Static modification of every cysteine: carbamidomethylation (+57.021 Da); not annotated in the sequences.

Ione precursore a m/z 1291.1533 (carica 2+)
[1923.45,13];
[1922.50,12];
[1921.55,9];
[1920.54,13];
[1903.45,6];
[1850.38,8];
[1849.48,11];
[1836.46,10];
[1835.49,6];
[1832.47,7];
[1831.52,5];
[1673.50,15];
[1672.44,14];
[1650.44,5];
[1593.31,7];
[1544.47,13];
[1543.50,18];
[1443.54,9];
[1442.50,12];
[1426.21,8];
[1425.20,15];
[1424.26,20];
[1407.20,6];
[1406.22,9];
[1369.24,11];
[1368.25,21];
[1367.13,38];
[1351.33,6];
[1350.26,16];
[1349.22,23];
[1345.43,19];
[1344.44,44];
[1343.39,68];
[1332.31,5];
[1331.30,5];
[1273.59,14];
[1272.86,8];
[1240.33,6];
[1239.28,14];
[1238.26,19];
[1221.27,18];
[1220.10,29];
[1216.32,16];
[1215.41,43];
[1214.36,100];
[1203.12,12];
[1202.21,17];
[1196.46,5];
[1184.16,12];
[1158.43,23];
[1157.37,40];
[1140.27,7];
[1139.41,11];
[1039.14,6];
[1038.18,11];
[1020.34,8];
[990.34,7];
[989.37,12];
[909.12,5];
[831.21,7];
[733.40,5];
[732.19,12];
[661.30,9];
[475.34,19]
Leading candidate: TLAQSSASYETVEGPAGTVASVSIAGK
Confidence: 0.99
Chemical formula: C110H181N29O42; Error: +0.1 ppm; Share of listed intensity explained: 59%; Cleavages seen: 10 of 26; Neutral mass: 2580.292 Da; Order taken from the database: T1-Y9, P15-A16, G17-T18, S21-K27
Interpreted peaks:
* 1214.36 = y14
* 1343.39 = y15
* 1344.44 = y15 isotope
* 1215.41 = y14 isotope
* 1157.37 = y13
* 1158.43 = y13 isotope
* 1424.26 = b14
* 1238.26 = b12
* 1543.50 = y17
* 1425.20 = b14 isotope
* 1673.50 = y18 isotope
* 1239.28 = b12 isotope
* 1672.44 = y18
* 1544.47 = y17 isotope
* 1920.54 = b20
* 989.37 = y11
* 1442.50 = y16
* 732.19 = y8
* 1849.48 = b19
* 1038.18 = b10
* 1443.54 = y16 isotope
* 1921.55 = b20 isotope
* 1850.38 = b19 isotope
* 1020.34 = b10-H2O
* 990.34 = y11 isotope
* 1832.47 = b19-NH3
* 831.21 = y9
* 1039.14 = b10 isotope
* 1831.52 = b19-H2O
* 909.12 = b9
* 1196.46 = y14-H2O

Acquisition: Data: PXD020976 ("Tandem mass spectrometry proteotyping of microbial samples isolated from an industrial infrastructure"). Protein cleavage by trypsin. Instrument = LTQ Orbitrap. Expect fragment mass errors of up to 0.5 m/z.